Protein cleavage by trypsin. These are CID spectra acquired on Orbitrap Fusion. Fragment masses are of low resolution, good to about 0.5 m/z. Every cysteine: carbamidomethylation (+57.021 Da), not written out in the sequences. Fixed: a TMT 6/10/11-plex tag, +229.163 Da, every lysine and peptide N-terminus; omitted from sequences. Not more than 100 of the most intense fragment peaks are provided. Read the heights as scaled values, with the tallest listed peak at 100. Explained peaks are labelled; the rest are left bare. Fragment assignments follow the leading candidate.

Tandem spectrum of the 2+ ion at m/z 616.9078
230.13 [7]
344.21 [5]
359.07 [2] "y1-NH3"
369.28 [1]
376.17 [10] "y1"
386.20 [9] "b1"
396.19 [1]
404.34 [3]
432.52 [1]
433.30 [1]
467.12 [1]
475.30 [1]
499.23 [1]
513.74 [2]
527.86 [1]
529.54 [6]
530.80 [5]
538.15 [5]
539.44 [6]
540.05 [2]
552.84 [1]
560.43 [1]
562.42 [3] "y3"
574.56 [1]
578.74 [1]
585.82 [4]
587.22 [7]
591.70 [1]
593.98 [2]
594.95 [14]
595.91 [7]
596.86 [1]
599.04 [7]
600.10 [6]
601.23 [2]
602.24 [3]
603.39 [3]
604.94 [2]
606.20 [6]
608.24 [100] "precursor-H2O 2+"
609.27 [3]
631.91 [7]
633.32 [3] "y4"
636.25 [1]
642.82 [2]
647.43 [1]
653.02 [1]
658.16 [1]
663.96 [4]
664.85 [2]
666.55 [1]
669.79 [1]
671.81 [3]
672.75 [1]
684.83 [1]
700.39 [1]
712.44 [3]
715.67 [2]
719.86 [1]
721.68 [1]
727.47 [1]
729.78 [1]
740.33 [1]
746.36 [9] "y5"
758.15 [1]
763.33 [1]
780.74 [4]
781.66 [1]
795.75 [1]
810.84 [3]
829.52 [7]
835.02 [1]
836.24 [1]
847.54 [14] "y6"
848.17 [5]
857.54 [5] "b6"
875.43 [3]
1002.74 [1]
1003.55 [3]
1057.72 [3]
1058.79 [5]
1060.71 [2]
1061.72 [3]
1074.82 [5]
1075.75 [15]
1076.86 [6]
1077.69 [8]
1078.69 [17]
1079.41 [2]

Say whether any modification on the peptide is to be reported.
No, nothing to report.

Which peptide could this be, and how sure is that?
{"RTLASVK": "almost certain, 98%"}

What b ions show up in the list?
b1 and b6.

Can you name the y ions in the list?
y1, y3, y4, y5 and y6.

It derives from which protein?
Coatomer subunit alpha (COPA, P53621), residues 481 to 487.